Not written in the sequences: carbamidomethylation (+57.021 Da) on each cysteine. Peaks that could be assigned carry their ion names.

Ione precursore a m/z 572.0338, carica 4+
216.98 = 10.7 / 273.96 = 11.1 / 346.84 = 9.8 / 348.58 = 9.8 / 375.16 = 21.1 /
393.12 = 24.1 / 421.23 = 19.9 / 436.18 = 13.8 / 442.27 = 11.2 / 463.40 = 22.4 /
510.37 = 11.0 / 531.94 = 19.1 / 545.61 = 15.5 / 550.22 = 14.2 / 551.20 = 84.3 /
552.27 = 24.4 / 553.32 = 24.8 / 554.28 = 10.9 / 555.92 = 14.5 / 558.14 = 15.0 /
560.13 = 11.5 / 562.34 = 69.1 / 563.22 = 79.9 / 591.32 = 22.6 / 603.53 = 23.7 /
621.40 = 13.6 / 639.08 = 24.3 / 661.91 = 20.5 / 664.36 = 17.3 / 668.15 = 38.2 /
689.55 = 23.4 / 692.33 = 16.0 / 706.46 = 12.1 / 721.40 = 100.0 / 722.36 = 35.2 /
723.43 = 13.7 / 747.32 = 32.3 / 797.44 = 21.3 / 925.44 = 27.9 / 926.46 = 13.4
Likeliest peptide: no confident match

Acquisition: The sample under study is from Mus musculus. Sample details: strain: 4T1; material: extracellular vesicles; treatment: paclitaxel; time: 72 h; medium: EV-depleted medium with 5% FBS. The mass spectrometer was LTQ Orbitrap Elite. Fragment masses are of low resolution, good to about 0.5 m/z.